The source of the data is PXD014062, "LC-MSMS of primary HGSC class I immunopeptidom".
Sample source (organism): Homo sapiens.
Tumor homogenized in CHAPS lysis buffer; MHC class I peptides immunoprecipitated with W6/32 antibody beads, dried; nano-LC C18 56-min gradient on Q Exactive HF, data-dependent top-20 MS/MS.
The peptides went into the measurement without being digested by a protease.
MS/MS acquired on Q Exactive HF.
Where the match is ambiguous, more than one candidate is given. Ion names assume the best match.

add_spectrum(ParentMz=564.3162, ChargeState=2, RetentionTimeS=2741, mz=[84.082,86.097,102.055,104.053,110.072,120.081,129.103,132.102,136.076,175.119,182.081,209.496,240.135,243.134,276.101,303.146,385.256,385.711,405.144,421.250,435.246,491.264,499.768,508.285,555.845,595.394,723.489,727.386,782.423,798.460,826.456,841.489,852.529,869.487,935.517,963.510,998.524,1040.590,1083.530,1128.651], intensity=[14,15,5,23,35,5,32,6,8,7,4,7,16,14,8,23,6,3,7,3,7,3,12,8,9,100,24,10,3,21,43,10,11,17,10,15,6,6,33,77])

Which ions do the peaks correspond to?
imm K-NH3: 84.082
imm L/I: 86.097
imm E: 102.055
imm M: 104.053
y1: 175.119
b3: 276.101
y3: 385.256
b4: 405.144
y5: 595.394
y6: 723.489
y7: 852.529
y9: 1040.590

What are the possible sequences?
  SGMEKPLPLR 99%

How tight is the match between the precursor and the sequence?
Taking 564.3157 as the calculated m/z, the error equals +0.9 ppm.